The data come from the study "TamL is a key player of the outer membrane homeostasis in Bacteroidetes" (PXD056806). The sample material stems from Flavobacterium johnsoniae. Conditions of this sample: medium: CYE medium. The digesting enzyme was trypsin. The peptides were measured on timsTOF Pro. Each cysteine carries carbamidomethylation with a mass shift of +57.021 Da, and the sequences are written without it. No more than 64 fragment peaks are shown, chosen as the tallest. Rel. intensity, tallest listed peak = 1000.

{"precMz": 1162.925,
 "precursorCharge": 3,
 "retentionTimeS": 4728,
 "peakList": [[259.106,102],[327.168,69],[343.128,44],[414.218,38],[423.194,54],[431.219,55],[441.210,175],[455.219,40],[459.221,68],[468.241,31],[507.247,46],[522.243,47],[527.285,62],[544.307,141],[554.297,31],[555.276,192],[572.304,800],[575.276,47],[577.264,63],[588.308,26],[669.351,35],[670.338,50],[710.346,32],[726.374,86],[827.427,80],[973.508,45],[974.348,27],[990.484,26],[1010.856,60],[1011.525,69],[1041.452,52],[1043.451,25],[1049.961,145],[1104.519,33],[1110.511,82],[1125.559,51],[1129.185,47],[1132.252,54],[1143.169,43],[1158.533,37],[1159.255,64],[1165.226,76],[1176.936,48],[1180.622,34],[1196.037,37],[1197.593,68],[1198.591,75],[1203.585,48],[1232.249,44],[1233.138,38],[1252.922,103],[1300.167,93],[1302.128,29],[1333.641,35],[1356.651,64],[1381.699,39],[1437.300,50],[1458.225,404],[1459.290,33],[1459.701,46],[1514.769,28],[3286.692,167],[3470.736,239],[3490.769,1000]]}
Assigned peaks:
y12++	670.338
y28++	1458.225
y29++	1514.769
b3	259.106
b5	459.221
b6	572.304
b7	669.351
b8	726.374
b10	990.484
b25++	1233.138
b4-NH3	343.128
b5-H2O	441.210
b6-H2O	554.297
b6-NH3	555.276
b15-H2O	1459.701
b20-H2O++	973.508
a6	544.307
Call: NSGTVLPGYTPSVGFLGTSKPSLGFVFGSQDDVR (60%)
Observed mass: 3485.753 Da